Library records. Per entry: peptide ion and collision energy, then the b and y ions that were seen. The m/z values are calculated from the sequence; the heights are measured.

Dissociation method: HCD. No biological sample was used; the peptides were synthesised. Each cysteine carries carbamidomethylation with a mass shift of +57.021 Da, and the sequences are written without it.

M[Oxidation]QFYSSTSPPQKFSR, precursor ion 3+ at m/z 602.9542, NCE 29
175.119 4 y1
262.151 4 y2
276.101 46 b2
381.716 11 y6^2+
409.219 8 y3
423.170 35 b3
430.243 100 y7^2+
473.759 19 y8^2+
524.283 11 y9^2+
537.314 8 y4
567.799 29 y10^2+
586.233 6 b4
611.315 74 y11^2+
665.373 7 y5
673.265 3 b5
692.846 82 y12^2+
760.297 2 b6
762.426 43 y6
766.381 81 y13^2+
830.410 7 y14^2+
859.478 62 y7
946.510 19 y8
1047.558 7 y9
1134.590 5 y10
1221.622 9 y11
1384.686 1 y12

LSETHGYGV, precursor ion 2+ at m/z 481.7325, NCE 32
118.086 16 y1
175.108 21 y2
201.123 20 b2
313.151 2 b6^2+
338.171 2 y3
395.193 2 y4
532.251 38 y5
568.273 2 b5
625.294 10 b6
633.299 28 y6
762.342 30 y7
788.357 8 b7
845.379 10 b8
849.374 100 y8

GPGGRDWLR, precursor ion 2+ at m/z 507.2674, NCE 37
155.081 26 b2
175.119 100 y1
212.103 9 b3
269.124 4 b4
288.203 9 y2
363.670 2 b7^2+
373.209 2 y5^2+
401.720 3 y6^2+
420.212 2 b8^2+
425.226 9 b5
430.230 7 y7^2+
474.282 69 y3
478.757 13 y8^2+
540.253 49 b6
589.309 22 y4
726.332 19 b7
839.416 20 b8
859.453 2 y7

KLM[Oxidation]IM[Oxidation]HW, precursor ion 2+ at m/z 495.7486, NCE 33
205.097 67 y1
242.186 16 b2
342.156 100 y2
389.222 12 b3
393.704 33 b6^2+
489.191 18 y3
502.306 12 b4
602.276 12 y4
649.341 18 b5
749.311 22 y5
786.400 22 b6
862.395 18 y6

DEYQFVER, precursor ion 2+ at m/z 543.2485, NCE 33
175.119 25 y1
245.077 51 b2
304.162 17 y2
403.230 26 y3
408.140 7 b3
421.214 2 y6^2+
536.199 1 b4
550.298 100 y4
678.357 69 y5
683.267 1 b5
841.420 70 y6

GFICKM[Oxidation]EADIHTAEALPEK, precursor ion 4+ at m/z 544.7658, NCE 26
147.113 4 y1
205.097 17 b2
318.181 3 b3
373.208 16 y3
441.696 1 b7^2+
486.292 2 y4
498.261 7 y9^2+
524.252 2 y14^3+
554.803 24 y10^2+
557.329 3 y5
566.950 6 y15^3+
612.317 9 y11^2+
620.294 61 y16^3+
647.836 7 y12^2+
657.989 100 y17^3+
686.372 4 y6
712.357 6 y13^2+
757.409 6 y7
785.875 5 y14^2+
810.363 2 b14^2+
845.882 3 b15^2+
849.922 6 y15^2+
858.457 9 y8
929.937 1 y16^2+

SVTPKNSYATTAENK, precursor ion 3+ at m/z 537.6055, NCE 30
147.113 8 y1
187.108 79 b2
261.156 38 y2
281.645 6 y5^2+
288.155 21 b3
332.169 16 y6^2+
390.198 13 y3
461.235 38 y4
562.283 58 y5
613.804 26 y11^2+
662.331 54 y12^2+
663.331 100 y6
712.854 78 y13^2+
714.378 42 b7
734.368 63 y7
762.389 16 y14^2+
877.441 16 b8
897.431 6 y8
948.479 7 b9
984.463 6 y9
1098.506 15 y10

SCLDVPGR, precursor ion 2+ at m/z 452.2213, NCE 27
175.119 6 y1
232.140 2 y2
248.070 73 b2
329.193 43 y3
361.154 4 b3
408.705 8 y7^2+
428.262 47 y4
476.181 11 b4
543.289 74 y5
575.249 2 b5
656.373 100 y6

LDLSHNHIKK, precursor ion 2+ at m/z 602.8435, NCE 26
147.113 20 y1
229.118 8 b2
275.208 26 y2
342.202 3 b3
388.292 6 y3
388.730 3 y6^2+
409.201 2 b7^2+
429.234 2 b4
432.246 11 y7^2+
465.743 5 b8^2+
488.788 100 y8^2+
525.351 11 y4
529.791 41 b9^2+
546.301 22 y9^2+
566.293 7 b5
639.394 12 y5
680.336 5 b6
776.453 11 y6
817.395 17 b7
863.485 18 y7
930.479 39 b8
976.569 6 y8
1058.574 15 b9